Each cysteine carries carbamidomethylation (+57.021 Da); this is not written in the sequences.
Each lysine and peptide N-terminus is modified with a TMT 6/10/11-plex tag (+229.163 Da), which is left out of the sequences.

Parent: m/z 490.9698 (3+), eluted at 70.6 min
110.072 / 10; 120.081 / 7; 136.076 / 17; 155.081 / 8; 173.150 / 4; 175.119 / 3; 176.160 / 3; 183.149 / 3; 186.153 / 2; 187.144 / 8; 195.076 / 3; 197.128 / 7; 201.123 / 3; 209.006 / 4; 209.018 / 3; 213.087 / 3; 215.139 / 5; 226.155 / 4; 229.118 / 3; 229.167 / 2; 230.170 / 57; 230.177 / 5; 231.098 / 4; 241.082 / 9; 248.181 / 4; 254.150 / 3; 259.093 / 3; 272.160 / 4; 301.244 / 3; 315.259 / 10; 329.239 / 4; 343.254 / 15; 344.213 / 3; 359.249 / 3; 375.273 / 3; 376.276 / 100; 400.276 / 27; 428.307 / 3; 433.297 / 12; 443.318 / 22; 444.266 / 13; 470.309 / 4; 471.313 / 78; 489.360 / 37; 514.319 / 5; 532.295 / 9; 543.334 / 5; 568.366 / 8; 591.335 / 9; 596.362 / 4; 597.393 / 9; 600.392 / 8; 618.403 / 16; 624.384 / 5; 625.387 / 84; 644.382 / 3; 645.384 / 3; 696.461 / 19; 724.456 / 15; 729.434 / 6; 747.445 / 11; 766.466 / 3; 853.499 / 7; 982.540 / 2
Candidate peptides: {"IGAPGVEEIK": "near certain, 99%"}
Modifications: only the fixed ones; Molecular formula: C61[13C]8H117N13[15N]2O19; Calculated mass: 1469.8859 Da; Mass error: +1.1 ppm; Matched intensity: 75%; Bonds covered: 9 of 9; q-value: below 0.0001; Organism: Homo sapiens; Measured neutral mass: 1469.888 Da; Order taken from the database: none
What each peak is: 155.081: int PG, 201.123: int VE-CO, 229.118: int VE, 230.170: cleaved tag, 231.098: int EE-CO, 241.082: int EE-H2O, 254.150: int PGV, 259.093: int EE, 315.259: a1+, 343.254: b1+, 359.249: y1-NH3+, 376.276: y1+, 400.276: b2+, 443.318: a3+, 471.313: b3+, 489.360: y2+, 568.366: b4+, 597.393: a5+, 600.392: y3-H2O+, 618.403: y3+, 625.387: b5+, 696.461: a6+, 724.456: b6+, 729.434: y4-H2O+, 747.445: y4+, 853.499: b7+, 982.540: b8+

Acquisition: The analysed material came from Homo sapiens. Experimental condition: run type: fraction series; material: cells; fraction: 4. The enzyme used for digestion was trypsin. The fragmentation method was HCD, and the measurements were made on Q Exactive HF.